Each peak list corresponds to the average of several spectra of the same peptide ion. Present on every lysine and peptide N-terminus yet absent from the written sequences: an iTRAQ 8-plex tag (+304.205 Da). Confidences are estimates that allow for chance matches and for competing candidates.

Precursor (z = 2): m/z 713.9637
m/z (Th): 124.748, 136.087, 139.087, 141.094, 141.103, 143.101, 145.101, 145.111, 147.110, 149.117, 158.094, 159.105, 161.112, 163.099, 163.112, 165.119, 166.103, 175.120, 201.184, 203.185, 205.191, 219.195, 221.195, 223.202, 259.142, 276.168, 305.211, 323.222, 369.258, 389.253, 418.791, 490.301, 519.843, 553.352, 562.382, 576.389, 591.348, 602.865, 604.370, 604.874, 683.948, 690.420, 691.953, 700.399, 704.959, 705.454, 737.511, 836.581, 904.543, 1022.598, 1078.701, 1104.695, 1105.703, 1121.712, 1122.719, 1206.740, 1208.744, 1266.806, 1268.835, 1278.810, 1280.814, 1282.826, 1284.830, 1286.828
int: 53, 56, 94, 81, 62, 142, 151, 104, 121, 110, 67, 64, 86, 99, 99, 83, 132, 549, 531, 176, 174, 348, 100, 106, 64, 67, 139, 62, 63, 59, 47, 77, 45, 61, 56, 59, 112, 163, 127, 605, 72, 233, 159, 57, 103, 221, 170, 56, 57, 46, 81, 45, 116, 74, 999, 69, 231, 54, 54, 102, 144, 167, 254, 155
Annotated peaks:
175.120,y1
276.168,y2
389.253,y3
490.301,y4
591.348,y5
690.420,y6
737.511,b1
836.581,b2
519.843,b4²⁺
576.389,b5²⁺
158.094,y1-NH3
259.142,y2-NH3
704.959,precursor-H2O²⁺
705.454,precursor-NH3²⁺
305.211,whole tag
Rank 1: KVTTLTR
Confidence: 0.99
Molecular formula: C49[13C]14H115N17[15N]2O17
Matched intensity: 22%
Bonds covered: 6 of 6
Source protein: Aspartate-semialdehyde dehydrogenase (asd, P0A9Q9)

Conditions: The biological source of the sample is Escherichia coli. These are HCD spectra.